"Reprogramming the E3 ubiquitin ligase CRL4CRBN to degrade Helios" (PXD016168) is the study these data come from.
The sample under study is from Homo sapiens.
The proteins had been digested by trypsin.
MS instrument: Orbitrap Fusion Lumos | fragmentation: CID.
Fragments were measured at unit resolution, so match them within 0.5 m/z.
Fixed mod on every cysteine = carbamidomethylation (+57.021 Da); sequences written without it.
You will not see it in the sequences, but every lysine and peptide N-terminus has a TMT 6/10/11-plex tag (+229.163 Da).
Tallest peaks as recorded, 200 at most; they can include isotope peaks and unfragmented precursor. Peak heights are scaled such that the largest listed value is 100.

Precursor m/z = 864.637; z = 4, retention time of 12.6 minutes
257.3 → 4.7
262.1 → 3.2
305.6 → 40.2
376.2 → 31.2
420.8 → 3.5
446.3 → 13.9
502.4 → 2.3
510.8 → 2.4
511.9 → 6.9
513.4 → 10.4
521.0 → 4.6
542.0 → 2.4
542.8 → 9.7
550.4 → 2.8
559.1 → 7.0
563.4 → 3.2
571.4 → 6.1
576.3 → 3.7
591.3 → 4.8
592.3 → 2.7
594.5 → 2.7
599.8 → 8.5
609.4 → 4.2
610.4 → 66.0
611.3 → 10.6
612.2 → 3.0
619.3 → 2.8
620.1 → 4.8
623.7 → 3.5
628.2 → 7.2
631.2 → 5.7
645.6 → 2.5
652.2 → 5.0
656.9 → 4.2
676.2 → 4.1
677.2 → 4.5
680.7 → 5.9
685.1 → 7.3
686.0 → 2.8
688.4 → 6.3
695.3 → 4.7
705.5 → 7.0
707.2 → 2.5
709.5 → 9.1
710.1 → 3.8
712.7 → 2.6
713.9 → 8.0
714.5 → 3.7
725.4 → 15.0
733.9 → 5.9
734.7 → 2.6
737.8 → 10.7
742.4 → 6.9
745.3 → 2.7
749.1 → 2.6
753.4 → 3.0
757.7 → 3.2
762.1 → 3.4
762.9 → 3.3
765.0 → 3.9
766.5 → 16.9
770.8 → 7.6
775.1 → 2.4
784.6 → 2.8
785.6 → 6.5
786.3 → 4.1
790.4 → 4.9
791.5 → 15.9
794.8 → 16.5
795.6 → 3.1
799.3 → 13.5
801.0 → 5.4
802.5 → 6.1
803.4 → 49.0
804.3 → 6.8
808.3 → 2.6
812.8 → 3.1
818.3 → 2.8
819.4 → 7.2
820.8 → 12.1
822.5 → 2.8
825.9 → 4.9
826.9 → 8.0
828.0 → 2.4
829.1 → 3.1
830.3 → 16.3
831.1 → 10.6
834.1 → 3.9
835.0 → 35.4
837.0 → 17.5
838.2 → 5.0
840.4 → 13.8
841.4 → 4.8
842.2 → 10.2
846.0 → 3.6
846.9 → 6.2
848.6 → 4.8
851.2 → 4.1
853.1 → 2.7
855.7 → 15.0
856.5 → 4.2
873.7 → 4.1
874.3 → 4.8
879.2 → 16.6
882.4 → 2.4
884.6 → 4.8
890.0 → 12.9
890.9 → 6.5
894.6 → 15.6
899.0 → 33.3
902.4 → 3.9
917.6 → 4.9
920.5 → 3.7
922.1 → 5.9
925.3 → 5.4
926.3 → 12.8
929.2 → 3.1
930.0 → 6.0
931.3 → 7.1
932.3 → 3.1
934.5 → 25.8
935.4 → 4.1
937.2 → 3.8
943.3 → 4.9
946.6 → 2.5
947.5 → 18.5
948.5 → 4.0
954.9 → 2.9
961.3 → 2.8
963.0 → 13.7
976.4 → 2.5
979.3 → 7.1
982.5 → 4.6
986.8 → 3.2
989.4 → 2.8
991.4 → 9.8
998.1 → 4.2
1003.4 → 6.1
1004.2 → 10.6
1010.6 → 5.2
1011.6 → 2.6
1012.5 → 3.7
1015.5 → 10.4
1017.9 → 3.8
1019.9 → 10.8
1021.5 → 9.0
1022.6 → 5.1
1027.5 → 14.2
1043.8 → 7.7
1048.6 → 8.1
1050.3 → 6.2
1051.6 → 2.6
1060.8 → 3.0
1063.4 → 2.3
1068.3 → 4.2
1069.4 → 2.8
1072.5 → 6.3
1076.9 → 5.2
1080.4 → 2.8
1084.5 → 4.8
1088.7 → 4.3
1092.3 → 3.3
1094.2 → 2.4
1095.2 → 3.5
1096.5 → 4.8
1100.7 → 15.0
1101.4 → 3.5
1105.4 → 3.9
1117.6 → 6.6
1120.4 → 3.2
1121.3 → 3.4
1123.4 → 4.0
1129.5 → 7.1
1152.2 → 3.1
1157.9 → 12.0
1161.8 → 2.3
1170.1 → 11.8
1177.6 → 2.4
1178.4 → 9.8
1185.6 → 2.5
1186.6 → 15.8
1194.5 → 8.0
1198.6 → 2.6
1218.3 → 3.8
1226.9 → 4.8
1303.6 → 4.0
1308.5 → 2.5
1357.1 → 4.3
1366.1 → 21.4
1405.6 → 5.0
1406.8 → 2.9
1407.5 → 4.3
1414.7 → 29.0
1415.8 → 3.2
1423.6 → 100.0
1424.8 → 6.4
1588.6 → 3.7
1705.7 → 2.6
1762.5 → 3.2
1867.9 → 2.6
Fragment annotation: y3++ at 305.6, y1 at 376.2, b2 at 446.3, y2 at 513.4, b8++ at 542.8, b10++ at 599.8, y3 at 610.4, y3 isotope at 611.3, b5 at 688.4, y11++ or y23-H2O+++ at 709.5, y4 at 725.4, y12++ at 737.8, y13++ or y26-H2O+++ at 766.5, y27+++ at 791.5, y14++ at 794.8, b17++ at 799.3, b6 at 803.4, b6 isotope at 804.3, y15++ at 830.3, b18++ at 835.0, y5 at 840.4, y5 isotope at 841.4, b20-H2O++ at 890.0, y17++ at 894.6, b20++ at 899.0, b21++ at 934.5, b22++ at 963.0, b23++ at 991.4, y6 at 1003.4, y33+++ at 1004.2, y21++ at 1015.5, b24++ at 1019.9, b34+++ at 1027.5, b25++ at 1048.6, b8 at 1084.5, y7 at 1117.6, y25++ at 1129.5, y26++ at 1157.9, b28++ at 1170.1, y27++ at 1186.6, b10 at 1198.6, y9 at 1303.6, b31++ at 1366.1, b32-H2O++ at 1414.7, b32++ at 1423.6, y14 at 1588.6, b21 at 1867.9
Match: TDNAGDQH[Oxidation]GGGGGGGGGAGAAGGGGGGENYDDPHK (prob. 0.65)
Measured neutral mass: 3454.519 Da